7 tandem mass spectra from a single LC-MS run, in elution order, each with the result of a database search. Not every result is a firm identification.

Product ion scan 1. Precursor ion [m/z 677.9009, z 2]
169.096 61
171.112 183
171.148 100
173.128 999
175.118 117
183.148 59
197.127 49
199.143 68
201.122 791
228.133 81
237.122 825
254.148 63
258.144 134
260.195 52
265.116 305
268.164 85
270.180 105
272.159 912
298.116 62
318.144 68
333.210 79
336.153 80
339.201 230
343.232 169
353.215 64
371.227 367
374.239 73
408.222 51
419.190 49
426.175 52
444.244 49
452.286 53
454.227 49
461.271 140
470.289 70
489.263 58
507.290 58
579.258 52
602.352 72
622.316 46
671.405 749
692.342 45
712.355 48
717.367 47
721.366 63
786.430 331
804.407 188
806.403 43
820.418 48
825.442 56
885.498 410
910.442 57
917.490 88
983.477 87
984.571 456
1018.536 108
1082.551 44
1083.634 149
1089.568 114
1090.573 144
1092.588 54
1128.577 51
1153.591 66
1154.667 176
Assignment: AVTVVVDPIQSVK
Probability: 0.75
Observed mass: 1353.787 Da
Peak assignments: b2 at 171.112, b3-H2O at 254.148, b3 at 272.159, y3 at 333.210, internal PIQ at 339.201, a4 at 343.232, b4-H2O at 353.215, b4 at 371.227, y4-NH3 at 444.244, b5-H2O at 452.286, internal DPIQ at 454.227, y4 at 461.271, y6 at 671.405, y7 at 786.430, y8 at 885.498, y9 at 984.571, y10 at 1083.634, b11-NH3 at 1092.588

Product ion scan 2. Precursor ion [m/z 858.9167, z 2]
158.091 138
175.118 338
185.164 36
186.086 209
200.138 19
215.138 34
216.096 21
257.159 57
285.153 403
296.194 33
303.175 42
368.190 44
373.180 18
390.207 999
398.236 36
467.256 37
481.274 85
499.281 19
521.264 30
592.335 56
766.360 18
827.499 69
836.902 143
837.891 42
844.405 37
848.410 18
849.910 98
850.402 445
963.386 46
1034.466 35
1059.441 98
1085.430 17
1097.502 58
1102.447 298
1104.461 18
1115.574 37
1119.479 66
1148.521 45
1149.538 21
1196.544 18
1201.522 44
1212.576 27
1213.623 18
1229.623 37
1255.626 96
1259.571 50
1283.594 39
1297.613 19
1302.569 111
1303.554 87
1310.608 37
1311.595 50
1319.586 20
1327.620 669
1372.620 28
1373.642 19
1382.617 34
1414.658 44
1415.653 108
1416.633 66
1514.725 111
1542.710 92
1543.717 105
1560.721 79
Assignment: NAVITVPAYFNDSQR, carrying a sodium ion in place of a proton (+21.982 Da) at an undetermined site
Probability: 0.90
Observed mass: 1715.819 Da
Peak assignments: a2 at 158.091, y1 at 175.118, b2 at 186.086, internal IT at 215.138, internal SQ at 216.096, a3 at 257.159, b3 at 285.153, y2 at 303.175, y3-NH3 at 373.180, y3 at 390.207, b4 at 398.236, b5-H2O at 481.274, b5 at 499.281, prec-H2O^2+ at 849.910, prec-NH3^2+ at 850.402, y9-NH3 at 1102.447, y9 at 1119.479, y10-NH3 at 1201.522, y11-NH3 at 1302.569, b12-NH3 at 1310.608, y11 at 1319.586, b12 at 1327.620, b13 at 1414.658, y12-NH3 at 1415.653, y13-NH3 at 1514.725, b14 at 1542.710, b14 iso1 at 1543.717

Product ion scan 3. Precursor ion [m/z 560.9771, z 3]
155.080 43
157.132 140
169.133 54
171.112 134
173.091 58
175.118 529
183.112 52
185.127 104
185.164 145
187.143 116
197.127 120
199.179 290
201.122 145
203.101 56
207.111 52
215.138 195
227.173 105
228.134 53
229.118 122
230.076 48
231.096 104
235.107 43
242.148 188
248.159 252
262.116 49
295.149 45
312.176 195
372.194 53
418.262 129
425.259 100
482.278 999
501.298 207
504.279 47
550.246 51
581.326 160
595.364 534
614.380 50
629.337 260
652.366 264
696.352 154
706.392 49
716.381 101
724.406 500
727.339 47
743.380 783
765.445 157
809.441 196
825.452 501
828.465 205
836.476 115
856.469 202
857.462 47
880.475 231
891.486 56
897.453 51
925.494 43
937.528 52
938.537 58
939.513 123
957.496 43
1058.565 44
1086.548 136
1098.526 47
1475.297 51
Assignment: LINDNTATALAYGITK as its M+2 isotope
Probability: 0.95
Backbone bonds with an ion: 8 of 15
Observed mass: 1679.909 Da (M+2 peak)
Residues the ladder does not order: N3-A7, G13-I14, T15-K16
Peak assignments: a2 at 199.179, y4-NH3^2+ at 201.122, b2 at 227.173, y2 at 248.159, y4 at 418.262, y5 at 581.326, y6 at 652.366, y7 at 765.445, y8 at 836.476, y9 at 937.528, y9 iso1 at 938.537

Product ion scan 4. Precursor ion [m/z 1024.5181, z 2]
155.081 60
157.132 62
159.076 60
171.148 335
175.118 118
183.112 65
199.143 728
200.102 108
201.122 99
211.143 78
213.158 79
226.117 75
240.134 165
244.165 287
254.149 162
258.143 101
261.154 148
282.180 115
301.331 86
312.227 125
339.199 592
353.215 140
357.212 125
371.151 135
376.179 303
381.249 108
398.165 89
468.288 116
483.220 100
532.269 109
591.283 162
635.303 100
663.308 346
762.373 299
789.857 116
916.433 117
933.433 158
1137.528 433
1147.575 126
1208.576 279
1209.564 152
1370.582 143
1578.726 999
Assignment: VVISAPSADAPMFVMGVN[+0.9840]NK
Probability: 0.95
Backbone bonds with an ion: 10 of 19
Observed mass: 2047.022 Da
Residues the ladder does not order: S4-A5, P6-D9, P11-F13, G16-V17, N19-K20
Peak assignments: internal SA at 159.076, a2 at 171.148, internal IS-H2O at 183.112, b2 at 199.143, internal IS at 201.122, internal VI at 213.158, y2 at 261.154, b3 at 312.227, internal PSAD at 371.151, y3 at 376.179, b4-H2O at 381.249, y5 at 532.269, y6 at 663.308, y7 at 762.373, y15^2+ at 789.857, y18-H2O^2+ at 916.433, y10 at 1137.528, y11 at 1208.576, y15 at 1578.726

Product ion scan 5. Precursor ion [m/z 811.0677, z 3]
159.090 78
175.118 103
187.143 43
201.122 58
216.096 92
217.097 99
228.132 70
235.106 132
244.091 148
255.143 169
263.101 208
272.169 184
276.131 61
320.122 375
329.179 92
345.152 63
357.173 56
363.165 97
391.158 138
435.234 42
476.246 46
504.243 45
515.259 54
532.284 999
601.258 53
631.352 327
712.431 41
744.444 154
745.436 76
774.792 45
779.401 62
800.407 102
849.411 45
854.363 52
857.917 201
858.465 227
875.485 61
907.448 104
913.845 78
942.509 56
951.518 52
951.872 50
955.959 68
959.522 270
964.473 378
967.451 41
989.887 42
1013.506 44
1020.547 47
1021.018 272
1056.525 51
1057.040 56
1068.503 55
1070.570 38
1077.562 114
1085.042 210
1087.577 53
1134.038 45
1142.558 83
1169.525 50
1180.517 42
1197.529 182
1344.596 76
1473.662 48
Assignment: FDGALNVDITEFQTNLVPYPR, carrying a sodium ion in place of a proton (+21.982 Da) at an undetermined site
Probability: 0.60
Runners-up: FDGAINVDITEFQTNLVPYPR and a sodium ion in place of a proton (+21.982 Da), position not fixed by the fragments (0.15); FDGALNVDLTEFQTNLVPYPR and a sodium ion in place of a proton (+21.982 Da), position not fixed by the fragments (0.15)
The sequence fits with Ile and with Leu.
Observed mass: 2430.181 Da
Peak assignments (top candidate): y1 at 175.118, internal TN at 216.096, internal LN at 228.132, a2 at 235.106, internal DGA at 244.091, y2-NH3 at 255.143, b2 at 263.101, y2 at 272.169, internal FQ at 276.131, b3 at 320.122, internal TNL at 329.179, internal DGAL at 357.173, a4 at 363.165, b4 at 391.158, y3 at 435.234, a5 at 476.246, b5 at 504.243, y4-NH3 at 515.259, y4 at 532.284, b6-NH3 at 601.258, y5 at 631.352, y14-NH3^2+ at 849.411, b8 at 854.363, y14^2+ at 857.917, y15^2+ at 907.448, y16-NH3^2+ at 955.959, y8 at 959.522, y16^2+ at 964.473, b9 at 967.451, y17^2+ at 1021.018, y18^2+ at 1056.525, y19^2+ at 1085.042, y9 at 1087.577, y20-NH3^2+ at 1134.038, y20^2+ at 1142.558, b11 at 1197.529, b12 at 1344.596

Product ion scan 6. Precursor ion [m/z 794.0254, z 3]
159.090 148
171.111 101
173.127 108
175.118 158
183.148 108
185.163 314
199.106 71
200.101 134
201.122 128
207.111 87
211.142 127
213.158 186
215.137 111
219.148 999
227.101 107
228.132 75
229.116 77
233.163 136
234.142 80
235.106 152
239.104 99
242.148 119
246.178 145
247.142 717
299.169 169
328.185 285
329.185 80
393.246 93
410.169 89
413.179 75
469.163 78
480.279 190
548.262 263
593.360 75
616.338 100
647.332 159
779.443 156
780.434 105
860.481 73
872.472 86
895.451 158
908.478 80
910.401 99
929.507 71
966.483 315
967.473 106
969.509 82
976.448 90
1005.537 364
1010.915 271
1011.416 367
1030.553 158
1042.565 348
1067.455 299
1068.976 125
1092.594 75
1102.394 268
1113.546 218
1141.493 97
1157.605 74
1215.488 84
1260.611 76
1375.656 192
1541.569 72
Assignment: VFISDNC[+57.0215]DELC[+57.0215]PEWLSFVK and a sodium ion in place of a proton (+21.982 Da), position not fixed by the fragments
Probability: 0.90
Observed mass: 2379.054 Da
Peak assignments: imm W at 159.090, a2 at 219.148, y2 at 246.178, b2 at 247.142, y3 at 393.246, internal PEW at 413.179, y4 at 480.279, y5 at 593.360, y6 at 779.443, y7 at 908.478, y8 at 1005.537, y16^2+ at 1010.915, y16^2+ iso1 at 1011.416, y17^2+ at 1067.455, b9 at 1102.394, b10 at 1215.488

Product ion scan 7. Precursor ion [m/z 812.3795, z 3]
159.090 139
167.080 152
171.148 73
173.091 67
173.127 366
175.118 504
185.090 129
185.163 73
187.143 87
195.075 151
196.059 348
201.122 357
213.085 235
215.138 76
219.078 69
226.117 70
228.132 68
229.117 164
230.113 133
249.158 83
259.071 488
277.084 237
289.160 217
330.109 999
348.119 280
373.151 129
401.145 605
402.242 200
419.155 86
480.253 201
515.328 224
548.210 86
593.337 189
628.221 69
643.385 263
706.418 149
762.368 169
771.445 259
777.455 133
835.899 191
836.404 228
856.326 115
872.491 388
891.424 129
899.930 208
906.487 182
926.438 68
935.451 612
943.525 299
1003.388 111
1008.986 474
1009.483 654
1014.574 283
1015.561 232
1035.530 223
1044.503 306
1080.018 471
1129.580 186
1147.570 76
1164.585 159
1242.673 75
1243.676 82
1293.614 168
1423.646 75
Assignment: EM[+15.9949]AAFAQFGSDLDAATQQLLNR + a sodium ion in place of a proton (+21.982 Da) (site open)
Probability: 0.90
Observed mass: 2434.117 Da
Peak assignments: internal AT at 173.091, y1 at 175.118, internal LD-CO at 201.122, b2-CH4SO at 213.085, internal M[+15.9949]A at 219.078, internal LN at 228.132, internal LD at 229.117, internal TQ at 230.113, b2-H2O at 259.071, b2 at 277.084, y2 at 289.160, b3-H2O at 330.109, b3 at 348.119, b4-H2O at 401.145, y3 at 402.242, b4 at 419.155, y4 at 515.328, b5-H2O at 548.210, y5 at 643.385, y14^2+ at 762.368, y6 at 771.445, y15^2+ at 835.899, y15^2+ iso1 at 836.404, y7 at 872.491, y16-NH3^2+ at 891.424, y16^2+ at 899.930, y17-H2O^2+ at 926.438, y17^2+ at 935.451, y8 at 943.525, y18^2+ at 1008.986, y18^2+ iso1 at 1009.483, y9 at 1014.574, y19^2+ at 1044.503, y20^2+ at 1080.018, y10 at 1129.580, y11 at 1242.673, y11 iso1 at 1243.676

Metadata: The proteins had been digested by trypsin. The mass spectrometer used for acquisition was Q Exactive.